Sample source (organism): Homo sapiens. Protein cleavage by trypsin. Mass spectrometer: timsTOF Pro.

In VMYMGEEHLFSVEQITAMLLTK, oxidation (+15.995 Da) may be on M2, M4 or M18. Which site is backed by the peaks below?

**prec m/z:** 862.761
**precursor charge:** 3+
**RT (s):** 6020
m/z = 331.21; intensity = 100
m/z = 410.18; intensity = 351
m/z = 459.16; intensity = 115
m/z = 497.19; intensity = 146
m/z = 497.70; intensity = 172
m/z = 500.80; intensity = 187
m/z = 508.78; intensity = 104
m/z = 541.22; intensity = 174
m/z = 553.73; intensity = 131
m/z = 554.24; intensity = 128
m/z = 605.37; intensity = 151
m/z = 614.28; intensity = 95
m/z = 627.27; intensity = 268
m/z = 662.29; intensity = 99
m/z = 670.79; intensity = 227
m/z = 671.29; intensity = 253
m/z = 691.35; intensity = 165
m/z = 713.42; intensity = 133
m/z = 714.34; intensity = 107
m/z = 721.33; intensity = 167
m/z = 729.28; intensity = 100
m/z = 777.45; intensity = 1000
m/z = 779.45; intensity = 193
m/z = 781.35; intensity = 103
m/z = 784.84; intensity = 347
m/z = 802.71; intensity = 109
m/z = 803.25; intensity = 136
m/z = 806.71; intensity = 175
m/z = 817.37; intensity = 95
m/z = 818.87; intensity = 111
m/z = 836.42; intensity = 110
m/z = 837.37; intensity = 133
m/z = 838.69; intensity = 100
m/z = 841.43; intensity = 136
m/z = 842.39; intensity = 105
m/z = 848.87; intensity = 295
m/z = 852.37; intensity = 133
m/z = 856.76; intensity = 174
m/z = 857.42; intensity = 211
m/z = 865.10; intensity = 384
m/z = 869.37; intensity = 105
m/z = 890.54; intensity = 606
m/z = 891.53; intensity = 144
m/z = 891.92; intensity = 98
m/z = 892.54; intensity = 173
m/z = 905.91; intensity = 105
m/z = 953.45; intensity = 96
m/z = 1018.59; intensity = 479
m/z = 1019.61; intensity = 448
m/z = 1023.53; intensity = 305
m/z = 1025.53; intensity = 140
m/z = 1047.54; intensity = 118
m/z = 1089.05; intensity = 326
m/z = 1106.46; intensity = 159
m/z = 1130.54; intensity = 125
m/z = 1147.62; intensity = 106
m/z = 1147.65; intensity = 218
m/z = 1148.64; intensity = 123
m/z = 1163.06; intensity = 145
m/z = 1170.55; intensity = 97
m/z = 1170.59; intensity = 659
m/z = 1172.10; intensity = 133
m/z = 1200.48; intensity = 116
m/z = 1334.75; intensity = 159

With the modification on M2 there is a fit to b(3) at 410.18, y(19)²⁺ at 1089.05 and y(20)²⁺ at 1170.59; with it on M4 there is not. A fit to y(7) at 777.45, y(8) at 890.54 and y(20)²⁺ at 1170.59 is obtained with M2 and not with M18. Position of the modification: M2. Written out: VM[Oxidation]YMGEEHLFSVEQITAMLLTK.

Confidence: 99%
Peak annotations: b(3) at 410.18; b(8)²⁺ at 497.19; y(9)-H2O²⁺ at 500.80; b(4) at 541.22; b(9)²⁺ at 553.73; y(5) at 605.37; b(10)²⁺ at 627.27; b(11)²⁺ at 670.79; b(11)²⁺ 13C at 671.29; y(7) at 777.45; b(13)²⁺ at 784.84; precursor-CH4SO³⁺ at 841.43; b(14)²⁺ at 848.87; precursor-H2O³⁺ at 856.76; y(8) at 890.54; y(9) at 1018.59; y(18)²⁺ at 1023.53; y(19)²⁺ at 1089.05; b(9) at 1106.46; y(10) at 1147.65; y(20)²⁺ at 1170.59